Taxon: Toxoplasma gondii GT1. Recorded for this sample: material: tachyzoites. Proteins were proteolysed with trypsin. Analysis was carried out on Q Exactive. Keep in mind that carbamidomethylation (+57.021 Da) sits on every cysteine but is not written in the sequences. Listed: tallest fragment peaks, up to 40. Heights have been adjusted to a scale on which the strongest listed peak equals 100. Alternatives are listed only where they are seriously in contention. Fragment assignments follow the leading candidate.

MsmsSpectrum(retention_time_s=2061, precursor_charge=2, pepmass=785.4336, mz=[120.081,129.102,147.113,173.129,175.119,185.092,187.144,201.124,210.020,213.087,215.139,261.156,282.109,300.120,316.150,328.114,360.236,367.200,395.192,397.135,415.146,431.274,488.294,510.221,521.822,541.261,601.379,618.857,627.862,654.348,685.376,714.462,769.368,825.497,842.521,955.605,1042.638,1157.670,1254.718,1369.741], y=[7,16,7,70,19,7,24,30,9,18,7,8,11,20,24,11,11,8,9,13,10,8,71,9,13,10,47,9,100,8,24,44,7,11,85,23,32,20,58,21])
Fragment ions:
ion	m/z
y12++	627.862
y8+	842.521
y5+	488.294
a2+	173.129
y12+	1254.718
y6+	601.379
y7+	714.462
y10+	1042.638
b2+	201.124
y13++	685.376
b3+	316.150
y9+	955.605
y13+	1369.741
internal-PDS	300.120
y11+	1157.670
y1+	175.119
internal-DP	213.087
y10++	521.822
internal-DPD	328.114
y3+	360.236
y8-NH3+	825.497
internal-PDS-H2O	282.109
internal-PDSIQ	541.261
internal-DPDS	415.146
b4-H2O+	395.192
y12-H2O++	618.857
b5-H2O+	510.221
internal-PDSIQL	654.348
y4+	431.274
internal-DP-CO	185.092
Candidate: SIDPDSIQLIGAGKR
Reliability: 0.99
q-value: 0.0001; Protein's organism: Toxoplasma gondii; Measured neutral mass: 1568.853 Da; Residues the ladder does not order: S1-I2, G13-K14